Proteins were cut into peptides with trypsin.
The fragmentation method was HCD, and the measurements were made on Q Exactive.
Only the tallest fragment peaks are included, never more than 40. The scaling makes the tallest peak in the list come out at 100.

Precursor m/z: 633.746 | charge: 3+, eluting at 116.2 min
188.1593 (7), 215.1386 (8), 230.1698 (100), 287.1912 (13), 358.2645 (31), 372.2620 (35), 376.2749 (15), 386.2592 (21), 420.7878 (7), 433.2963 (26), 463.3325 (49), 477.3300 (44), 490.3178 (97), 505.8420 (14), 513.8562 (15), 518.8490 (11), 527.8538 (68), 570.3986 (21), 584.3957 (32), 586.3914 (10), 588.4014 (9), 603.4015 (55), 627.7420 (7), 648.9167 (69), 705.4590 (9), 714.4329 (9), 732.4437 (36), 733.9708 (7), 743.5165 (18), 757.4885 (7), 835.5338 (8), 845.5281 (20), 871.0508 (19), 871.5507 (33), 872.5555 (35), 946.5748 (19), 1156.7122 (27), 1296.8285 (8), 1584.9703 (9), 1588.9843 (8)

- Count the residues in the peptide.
  Residues: 12.

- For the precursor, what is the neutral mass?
  With 1.00728 as the proton mass, (m/z − 1.00728) × 3 = 1898.216 Da.

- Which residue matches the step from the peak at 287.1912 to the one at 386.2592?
  The peaks are 99.0680 apart, matching valine (V) with residue mass 99.0684.

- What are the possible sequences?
  (tmt)-GVK(tmt)PITLELGGK(tmt) - very strong, 99%

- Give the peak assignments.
  215.14 → int IT
230.17 → intact tag
287.19 → b1
358.26 → a2
372.26 → b3 2+
376.27 → y1
386.26 → b2
420.79 → b4 2+
433.30 → y2
477.33 → b5 2+
490.32 → y3
518.85 → b6-H2O 2+
527.85 → b6 2+
584.40 → b7 2+
603.40 → y4
627.74 → parent-H2O 3+
648.92 → b8 2+
705.46 → b9 2+
714.43 → y5-H2O
732.44 → y5
733.97 → b10 2+
743.52 → b3
757.49 → y10 2+
845.53 → y6
946.57 → y7
1156.71 → y9
1296.83 → b8

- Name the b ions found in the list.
  b1, b2, b3, b4, b5, b6, b7, b8, b9 and b10.

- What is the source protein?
  4-trimethylaminobutyraldehyde dehydrogenase (Aldh9a1, Q9JLJ2), residues 247 to 258.

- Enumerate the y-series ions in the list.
  y1, y2, y3, y4, y5, y6, y7, y9 and y10.